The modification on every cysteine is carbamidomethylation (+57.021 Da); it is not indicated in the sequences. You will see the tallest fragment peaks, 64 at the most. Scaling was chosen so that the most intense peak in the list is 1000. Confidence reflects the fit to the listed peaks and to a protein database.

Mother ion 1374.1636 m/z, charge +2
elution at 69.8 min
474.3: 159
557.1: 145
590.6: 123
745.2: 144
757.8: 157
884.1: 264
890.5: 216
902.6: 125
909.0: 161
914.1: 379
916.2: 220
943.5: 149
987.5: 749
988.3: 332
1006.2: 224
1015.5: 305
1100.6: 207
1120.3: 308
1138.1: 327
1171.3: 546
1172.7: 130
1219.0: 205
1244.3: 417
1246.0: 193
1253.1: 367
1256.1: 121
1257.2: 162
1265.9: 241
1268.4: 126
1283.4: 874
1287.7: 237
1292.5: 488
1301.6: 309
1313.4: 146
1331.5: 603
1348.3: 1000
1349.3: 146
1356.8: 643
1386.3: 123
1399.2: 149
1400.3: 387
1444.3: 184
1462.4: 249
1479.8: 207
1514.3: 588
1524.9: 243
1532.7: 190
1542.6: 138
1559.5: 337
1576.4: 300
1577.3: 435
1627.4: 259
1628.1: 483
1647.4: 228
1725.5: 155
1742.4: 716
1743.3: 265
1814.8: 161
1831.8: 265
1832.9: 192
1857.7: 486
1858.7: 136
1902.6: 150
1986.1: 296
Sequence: NKSEDSTKDDIDLDALAAEIEGAGAAK (prob. 90%)
PTMs: none
Theoretical neutral mass: 2746.3145 Da
Error: -0.7 ppm
Bond coverage: 12 of 26
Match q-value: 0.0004
Order not shown by the fragments: N1-K2, S3-K8, L13-D14, E19-E21, G22-K27
Ions assigned:
m/z 474.3: y6
m/z 916.2: y10
m/z 987.5: y11
m/z 1100.6: y12
m/z 1171.3: y13
m/z 1514.3: y16
m/z 757.8: y16(2+)
m/z 1627.4: y17
m/z 1742.4: y18
m/z 1857.7: y19
m/z 1253.1: y25(2+)
m/z 1120.3: b10
m/z 1348.3: b12
m/z 1576.4: b14
m/z 1647.4: b15
m/z 1831.8: b17
m/z 1902.6: b18
m/z 1268.4: y14-H2O
m/z 1725.5: y18-NH3
m/z 557.1: b5-NH3
m/z 745.2: b7-NH3
m/z 1331.5: b12-NH3
m/z 1444.3: b13-NH3
m/z 1559.5: b14-NH3
m/z 1349.3: b12 iso1
m/z 1743.3: y18 iso1
m/z 1832.9: b17 iso1
m/z 1858.7: y19 iso1

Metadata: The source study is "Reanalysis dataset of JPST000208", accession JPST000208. organism=Homo sapiens. Proteins were subjected to digestion with trypsin. Acquired on LTQ Orbitrap Velos. The fragment scans are low resolution (about ±0.5 m/z).